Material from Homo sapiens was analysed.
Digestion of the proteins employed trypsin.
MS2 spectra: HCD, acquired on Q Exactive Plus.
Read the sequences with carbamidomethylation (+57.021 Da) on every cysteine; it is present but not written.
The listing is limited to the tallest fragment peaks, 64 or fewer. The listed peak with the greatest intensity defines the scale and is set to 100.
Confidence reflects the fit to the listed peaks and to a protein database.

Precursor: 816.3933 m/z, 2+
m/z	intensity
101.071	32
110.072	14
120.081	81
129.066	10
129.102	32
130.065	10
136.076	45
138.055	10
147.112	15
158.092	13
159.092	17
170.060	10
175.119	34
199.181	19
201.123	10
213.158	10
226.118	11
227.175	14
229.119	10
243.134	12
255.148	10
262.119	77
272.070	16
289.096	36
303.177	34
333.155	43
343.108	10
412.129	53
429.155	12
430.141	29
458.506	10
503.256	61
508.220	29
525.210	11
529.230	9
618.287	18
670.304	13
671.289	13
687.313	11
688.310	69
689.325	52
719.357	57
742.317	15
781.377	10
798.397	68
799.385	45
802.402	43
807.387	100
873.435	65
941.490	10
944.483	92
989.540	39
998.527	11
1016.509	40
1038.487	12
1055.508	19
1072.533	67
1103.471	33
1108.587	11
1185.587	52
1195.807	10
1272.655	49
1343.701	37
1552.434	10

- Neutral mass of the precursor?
  The calculation (m/z − 1.00728) × 2 returns 1630.772 Da.

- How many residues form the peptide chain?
  Number of residues: 15.

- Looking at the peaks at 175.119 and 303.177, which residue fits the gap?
  For a gap of 128.058, the match is glutamine (Q), with residue mass 128.059.

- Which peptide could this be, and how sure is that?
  {"QCASLQAAIADAEQR": 0.99}

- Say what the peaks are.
  y1 +R (175.119); y2 +Q (303.177); y4 +AE (503.256); y5 +D (618.287); y6 +A (689.325); y7 +I (802.402); y8 +A (873.435); y9 +A (944.483); y10 +Q (1072.533); y12 +SL (1272.655); y13 +A (1343.701); b2 +QC (289.096); b6 (688.310); y1-NH3 (158.092); y10-NH3 (1055.508); b2-NH3 (272.070); b3-NH3 (343.108); b4-H2O (429.155); b4-NH3 (430.141); b6-H2O (670.304); b6-NH3 (671.289); b7-NH3 (742.317); a1 (101.071); p-H2O++ (807.387); int SL (201.123)

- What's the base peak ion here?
  The ion at m/z 807.387 is p-H2O++, corresponding to the whole peptide after loss of water.

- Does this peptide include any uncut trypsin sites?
  No site was missed.